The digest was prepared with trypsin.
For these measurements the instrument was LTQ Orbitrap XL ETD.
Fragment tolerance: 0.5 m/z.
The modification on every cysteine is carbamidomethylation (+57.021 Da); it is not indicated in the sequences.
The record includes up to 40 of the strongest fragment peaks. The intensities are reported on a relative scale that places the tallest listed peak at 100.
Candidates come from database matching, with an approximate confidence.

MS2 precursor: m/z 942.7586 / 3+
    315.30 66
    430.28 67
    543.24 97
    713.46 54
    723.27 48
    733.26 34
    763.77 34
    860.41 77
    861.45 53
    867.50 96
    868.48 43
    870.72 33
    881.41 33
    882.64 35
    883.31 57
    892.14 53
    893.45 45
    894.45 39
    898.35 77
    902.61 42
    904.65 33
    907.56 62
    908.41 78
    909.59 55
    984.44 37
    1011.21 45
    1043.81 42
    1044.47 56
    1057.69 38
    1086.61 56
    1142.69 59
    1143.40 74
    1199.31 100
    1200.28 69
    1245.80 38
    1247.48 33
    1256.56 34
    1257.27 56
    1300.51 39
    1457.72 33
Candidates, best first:
* SGTGSFGFNASTGEYGDM(+15.99)IAM(+15.99)GILDPAK (90%)
Modifications: oxidation on M18 and oxidation on M21
Chemical formula: C121H184N30O44S2
Calculated mass: 2825.2524 Da
Intensity explained: 46%
Cleavages seen: 9 of 27
Precursor neutral mass: 2825.254 Da
Residues the ladder does not order: S1-F8, N9-S11, T12-E14, Y15-M18, I19-A20, G22-I23, P26-K28
Annotated peaks: y3 (315.30), y4 (430.28), y5 (543.24), y7 (713.46), y8 (860.41), y10 (1044.47), y14^2+ (763.77), y17^2+ (907.56), y20^2+ (1043.81), b14 (1300.51), b18^2+ (892.14), b21^2+ (1057.69), b23^2+ (1142.69), b24^2+ (1199.31), b25^2+ (1256.56), b15-H2O^2+ or b8-H2O (723.27), y8 iso1 (861.45)